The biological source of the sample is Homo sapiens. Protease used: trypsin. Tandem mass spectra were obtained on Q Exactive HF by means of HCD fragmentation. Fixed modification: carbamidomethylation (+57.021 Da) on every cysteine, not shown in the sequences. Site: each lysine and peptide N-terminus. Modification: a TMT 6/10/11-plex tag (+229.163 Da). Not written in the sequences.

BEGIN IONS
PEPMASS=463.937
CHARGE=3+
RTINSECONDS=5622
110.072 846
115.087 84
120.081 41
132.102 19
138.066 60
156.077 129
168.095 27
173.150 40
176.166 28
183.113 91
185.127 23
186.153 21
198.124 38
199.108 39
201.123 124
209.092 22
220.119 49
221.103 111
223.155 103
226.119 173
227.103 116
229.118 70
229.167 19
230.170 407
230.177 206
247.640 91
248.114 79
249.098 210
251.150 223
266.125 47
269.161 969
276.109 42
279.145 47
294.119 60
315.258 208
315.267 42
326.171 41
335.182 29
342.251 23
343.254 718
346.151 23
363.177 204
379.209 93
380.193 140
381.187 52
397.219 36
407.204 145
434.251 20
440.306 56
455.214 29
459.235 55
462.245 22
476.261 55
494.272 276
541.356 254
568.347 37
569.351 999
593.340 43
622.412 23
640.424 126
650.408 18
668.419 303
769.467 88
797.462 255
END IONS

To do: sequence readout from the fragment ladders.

With a charge of 3+, the precursor at m/z 463.937 amounts to 1388.789 Da as a neutral molecule.

Start at 19.018 (water plus a proton) and follow the y series from the C-terminus:
y1 132.102: +113.084 = L/I
y2 269.161: +137.059 = H
y3 397.219: +128.058 = Q
y4 494.272: +97.053 = P
y5 593.340: +99.068 = V
Last y -> MH+ (whole peptide): 796.46 = residues not identified by this step

b series, read from the N-terminus, starting from a proton (1.007):
b1 343.254: +342.247 = L/I with the terminal +229.16
b2 440.306: +97.052 = P
b3 569.351: +129.045 = E
b4 668.419: +99.068 = V
b5 797.462: +129.043 = E

LPEVEVPQHL, calculated mass 1388.787 Da, is the peptide that was matched. Note that the steps do not separate L from I.

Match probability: 0.99
Assignments: y1 +L = 132.10, y2 +H = 269.16, y3 +Q = 397.22, y4 +P = 494.27, y4 2+ = 247.64, y5 +V = 593.34, b1 +L = 343.25, b2 +P = 440.31, b3 +E = 569.35, b4 +V = 668.42, b5 +E = 797.46, y2-H2O = 251.15, y3-H2O = 379.21, y3-NH3 = 380.19, y4-H2O = 476.26, b4-H2O = 650.41, a1 = 315.26, a3 = 541.36, a4 = 640.42, a5 = 769.47, int(PQ-CO) = 198.12, int(PE-CO) = 199.11, int(EV-CO) = 201.12, int(PE-H2O) = 209.09, int(PQ) = 226.12, int(PE) = 227.10, int(EV) = 229.12, int(QH) = 266.13, int(PEV) = 326.17, int(PQH) = 363.18, int(PEVE) = 455.21, int(VPQH) = 462.25, imm H = 110.07, intact tag = 230.17